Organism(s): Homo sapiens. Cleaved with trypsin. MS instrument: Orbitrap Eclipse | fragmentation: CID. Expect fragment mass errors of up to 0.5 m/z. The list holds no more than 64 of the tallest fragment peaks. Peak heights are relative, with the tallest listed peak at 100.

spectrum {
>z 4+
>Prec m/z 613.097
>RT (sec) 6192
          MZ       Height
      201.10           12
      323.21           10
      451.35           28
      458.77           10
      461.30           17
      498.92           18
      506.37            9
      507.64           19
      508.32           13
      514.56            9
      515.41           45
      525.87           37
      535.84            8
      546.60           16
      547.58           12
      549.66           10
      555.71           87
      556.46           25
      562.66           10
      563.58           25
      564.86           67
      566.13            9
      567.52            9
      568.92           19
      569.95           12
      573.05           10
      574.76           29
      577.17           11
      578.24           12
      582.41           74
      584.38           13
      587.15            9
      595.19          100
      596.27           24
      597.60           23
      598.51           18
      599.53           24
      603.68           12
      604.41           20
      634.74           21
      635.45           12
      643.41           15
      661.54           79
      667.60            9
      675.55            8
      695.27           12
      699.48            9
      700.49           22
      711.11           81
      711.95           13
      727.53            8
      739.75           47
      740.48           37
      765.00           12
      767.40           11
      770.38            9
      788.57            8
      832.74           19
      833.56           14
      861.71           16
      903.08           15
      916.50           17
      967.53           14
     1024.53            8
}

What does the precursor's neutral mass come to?
Neutral mass = 4 × (m/z − 1.00728) = 2448.359 Da.

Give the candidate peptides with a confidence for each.
[TMTpro]-FYTAEIVSALEYLHGK[TMTpro] (prob. 99%)

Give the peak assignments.
y1 at 451.35, y2 at 508.32, y6++ at 525.87, y7++ at 582.41, y9++ at 661.54, y10++ at 711.11, y11++ at 767.40, b5 at 916.50, b6++ at 515.41, b10++ at 700.49, b11++ at 765.00, b13++ at 903.08, y4-H2O at 740.48, b8-H2O++ at 599.53